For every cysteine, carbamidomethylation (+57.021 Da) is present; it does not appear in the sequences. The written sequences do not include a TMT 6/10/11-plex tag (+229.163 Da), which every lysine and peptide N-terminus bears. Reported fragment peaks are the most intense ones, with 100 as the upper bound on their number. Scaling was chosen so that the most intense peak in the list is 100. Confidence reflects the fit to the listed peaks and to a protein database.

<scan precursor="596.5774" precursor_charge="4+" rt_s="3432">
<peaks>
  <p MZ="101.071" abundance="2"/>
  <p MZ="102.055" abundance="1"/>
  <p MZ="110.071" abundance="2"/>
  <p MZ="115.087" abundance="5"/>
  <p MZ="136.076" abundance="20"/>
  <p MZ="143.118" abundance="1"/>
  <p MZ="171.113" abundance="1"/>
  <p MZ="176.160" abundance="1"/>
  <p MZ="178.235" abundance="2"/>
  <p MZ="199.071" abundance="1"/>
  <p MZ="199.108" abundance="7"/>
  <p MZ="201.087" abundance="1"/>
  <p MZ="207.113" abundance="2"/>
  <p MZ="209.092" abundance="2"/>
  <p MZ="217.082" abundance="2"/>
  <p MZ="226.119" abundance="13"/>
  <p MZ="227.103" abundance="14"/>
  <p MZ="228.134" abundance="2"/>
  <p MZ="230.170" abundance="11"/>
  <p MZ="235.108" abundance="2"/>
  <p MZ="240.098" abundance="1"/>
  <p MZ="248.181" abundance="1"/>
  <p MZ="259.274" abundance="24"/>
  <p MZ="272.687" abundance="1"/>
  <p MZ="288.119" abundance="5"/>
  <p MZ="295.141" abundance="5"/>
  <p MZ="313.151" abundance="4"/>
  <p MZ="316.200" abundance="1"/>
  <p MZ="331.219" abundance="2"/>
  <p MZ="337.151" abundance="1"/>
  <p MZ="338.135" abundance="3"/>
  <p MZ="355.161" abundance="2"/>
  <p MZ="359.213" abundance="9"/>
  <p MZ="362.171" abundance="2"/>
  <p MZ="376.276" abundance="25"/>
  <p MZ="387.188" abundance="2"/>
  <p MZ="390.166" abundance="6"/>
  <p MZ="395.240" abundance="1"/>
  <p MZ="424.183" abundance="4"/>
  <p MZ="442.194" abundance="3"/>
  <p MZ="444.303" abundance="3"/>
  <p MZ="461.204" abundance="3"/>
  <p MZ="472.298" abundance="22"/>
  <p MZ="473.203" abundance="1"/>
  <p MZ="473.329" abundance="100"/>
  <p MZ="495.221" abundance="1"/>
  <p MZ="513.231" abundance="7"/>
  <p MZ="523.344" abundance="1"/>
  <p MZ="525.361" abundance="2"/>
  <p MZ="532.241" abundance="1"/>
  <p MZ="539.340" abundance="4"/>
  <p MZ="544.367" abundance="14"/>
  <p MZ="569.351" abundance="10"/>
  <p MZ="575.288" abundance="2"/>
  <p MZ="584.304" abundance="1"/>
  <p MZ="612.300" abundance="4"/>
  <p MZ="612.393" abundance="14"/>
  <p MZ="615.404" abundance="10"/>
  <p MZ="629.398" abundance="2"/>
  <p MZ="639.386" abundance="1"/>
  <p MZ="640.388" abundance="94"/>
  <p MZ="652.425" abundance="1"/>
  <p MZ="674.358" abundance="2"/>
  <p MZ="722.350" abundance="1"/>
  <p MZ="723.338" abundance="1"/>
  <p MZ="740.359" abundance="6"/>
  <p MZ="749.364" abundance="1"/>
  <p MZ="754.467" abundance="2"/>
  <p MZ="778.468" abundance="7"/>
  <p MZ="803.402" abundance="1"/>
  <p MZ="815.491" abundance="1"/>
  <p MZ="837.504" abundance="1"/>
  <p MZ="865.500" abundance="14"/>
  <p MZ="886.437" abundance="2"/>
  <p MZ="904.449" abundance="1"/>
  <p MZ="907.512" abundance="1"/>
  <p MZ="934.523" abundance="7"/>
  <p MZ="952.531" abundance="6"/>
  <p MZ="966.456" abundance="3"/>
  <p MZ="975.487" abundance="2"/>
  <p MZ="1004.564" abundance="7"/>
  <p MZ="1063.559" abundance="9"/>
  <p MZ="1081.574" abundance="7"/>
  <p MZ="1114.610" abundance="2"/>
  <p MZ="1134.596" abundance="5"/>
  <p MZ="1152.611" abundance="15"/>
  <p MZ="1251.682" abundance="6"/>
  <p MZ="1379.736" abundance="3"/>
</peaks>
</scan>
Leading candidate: ELPAPQSEAVQPEYAAPK
Probability: 0.99
Mods: only the fixed ones | Chemical formula: C102[13C]8H173N23[15N]2O33 | Share of listed intensity explained: 86% | Backbone bonds with an ion: 16 of 17 | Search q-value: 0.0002 | Source protein: Surfactin synthase subunit 2 (srfAB, Q04747) | Location: 950-967 | Order taken from the database: P5-Q6
Peak annotations: 101.071 -> immonium Q, 102.055 -> immonium E, 136.076 -> immonium Y, 143.118 -> internal-AV-28, 171.113 -> internal-AV, 199.071 -> internal-SE-18, 199.108 -> internal-PE-28, 201.087 -> internal-EA, 207.113 -> internal-YA-28, 209.092 -> internal-PE-18, 217.082 -> internal-SE, 226.119 -> internal-PQ, 227.103 -> internal-PE, 228.134 -> internal-VQ, 230.170 -> tag ion, 235.108 -> internal-YA, 272.687 -> y3^2, 288.119 -> internal-SEA, 295.141 -> internal-PQS-18, 313.151 -> internal-PQS, 331.219 -> a1, 337.151 -> internal-QPE-18, 355.161 -> internal-QPE, 359.213 -> b1, 376.276 -> y1, 387.188 -> internal-SEAV, 390.166 -> internal-PEY, 442.194 -> internal-PQSE, 444.303 -> a2, 461.204 -> internal-PEYA, 472.298 -> b2, 473.329 -> y2, 513.231 -> internal-PQSEA, 532.241 -> internal-PEYAA, 544.367 -> y3, 569.351 -> b3, 612.300 -> internal-PQSEAV, 612.393 -> a4, 615.404 -> y4, 640.388 -> b4, 778.468 -> y5, 837.504 -> a6, 865.500 -> b6, 907.512 -> y6, 934.523 -> b7-18, 952.531 -> b7, 1004.564 -> y7, 1063.559 -> b8-18, 1081.574 -> b8, 1114.610 -> y8-18, 1134.596 -> b9-18, 1152.611 -> b9, 1251.682 -> b10, 1379.736 -> b11

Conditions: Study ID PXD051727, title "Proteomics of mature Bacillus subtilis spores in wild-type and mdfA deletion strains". Material from Bacillus subtilis PY79 was analysed. Proteolysis: trypsin. For these measurements the instrument was Orbitrap Fusion.